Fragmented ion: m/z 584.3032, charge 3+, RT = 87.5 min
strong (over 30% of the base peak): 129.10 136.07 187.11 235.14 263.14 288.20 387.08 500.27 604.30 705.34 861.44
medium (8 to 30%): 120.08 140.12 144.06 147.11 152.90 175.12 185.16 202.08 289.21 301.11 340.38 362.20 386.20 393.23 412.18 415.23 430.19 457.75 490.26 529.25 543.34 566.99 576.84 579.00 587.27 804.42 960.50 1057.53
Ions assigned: 136.07: imm Y, 175.12: y_1, 187.11: VS internal, 202.08: SN internal, 235.14: a_2, 263.14: b_2, 288.20: y_2, 362.20: b_3, 386.20: y_3-NH3, 430.19: SNLD internal, 490.26: y_4, 529.25: y_10-H2O++, 587.27: y_5-NH3, 604.30: y_5, 705.34: y_6, 804.42: y_7, 861.44: y_8, 960.50: y_9, 1057.53: y_10-H2O
Proposed peptide: VYVSNLDVGVTNSDIR (firm, 99%)
Calculated mass: 1749.8897 Da; Precursor error: -1.1 ppm; Order taken from the database: V1-Y2, S4-D7, S13-D14

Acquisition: Sample conditions: organism: Nicotiana benthamiana. The peptides result from digestion with trypsin. Run on Orbitrap Exploris 480, fragmented with HCD.